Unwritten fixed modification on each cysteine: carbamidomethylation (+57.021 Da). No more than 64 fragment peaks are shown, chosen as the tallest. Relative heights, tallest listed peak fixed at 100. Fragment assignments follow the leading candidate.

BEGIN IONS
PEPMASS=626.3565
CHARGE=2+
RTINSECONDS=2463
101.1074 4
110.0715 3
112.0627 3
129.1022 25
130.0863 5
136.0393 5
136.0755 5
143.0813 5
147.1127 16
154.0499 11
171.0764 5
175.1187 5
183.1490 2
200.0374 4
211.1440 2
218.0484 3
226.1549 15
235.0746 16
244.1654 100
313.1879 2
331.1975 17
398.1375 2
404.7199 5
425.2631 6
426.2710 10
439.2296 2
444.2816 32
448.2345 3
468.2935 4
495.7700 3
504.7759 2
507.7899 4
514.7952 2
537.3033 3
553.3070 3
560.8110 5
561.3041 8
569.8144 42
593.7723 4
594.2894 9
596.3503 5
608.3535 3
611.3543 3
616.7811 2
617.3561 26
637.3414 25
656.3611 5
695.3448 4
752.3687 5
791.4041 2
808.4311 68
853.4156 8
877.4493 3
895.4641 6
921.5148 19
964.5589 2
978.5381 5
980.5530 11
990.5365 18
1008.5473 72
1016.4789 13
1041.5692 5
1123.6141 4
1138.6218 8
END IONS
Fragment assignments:
y1: 147.11
y2: 244.17
y3: 331.20
y4: 444.28
y6: 656.36
y9: 1041.57
y10: 1138.62
y10(2+): 569.81
b2: 211.14
b4: 468.29
b5: 596.35
b7: 808.43
b7(2+): 404.72
b8: 921.51
b9: 1008.55
b9(2+): 504.78
b10(2+): 553.31
y1-H2O: 129.10
y1-NH3: 130.09
y2-H2O: 226.15
y3-H2O: 313.19
y4-H2O: 426.27
y10-H2O(2+): 560.81
y10-NH3(2+): 561.30
b7-NH3: 791.40
b9-H2O: 990.54
b9-H2O(2+): 495.77
a2: 183.15
a9: 980.55
prec-H2O(2+): 617.36
internal-PTRQPD: 695.34
immonium K: 101.11
Ranking:
* IPTRQPDLSPK (0.99)
Precursor mass error: +0.1 ppm
Share of listed intensity explained: 75%
Bond coverage: 8 of 10
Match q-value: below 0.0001
From protein: Peptidase S41 (DWX27_01030, A0A415NG63)
Location: 365-375
Taxon: Bacteroides intestinalis
Measured neutral mass: 1250.698 Da
Another precursor seems to contribute: SM[Oxidation]YTDPDHLR/2 at m/z 625.78, with y1 175.12, b2 235.07, b3 398.14, y3 425.26, y5 637.34, y6 752.37, y7 853.42, y8 1016.48

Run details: The digestion used trypsin. The fragmentation method was HCD, and the measurements were made on Orbitrap Exploris 480.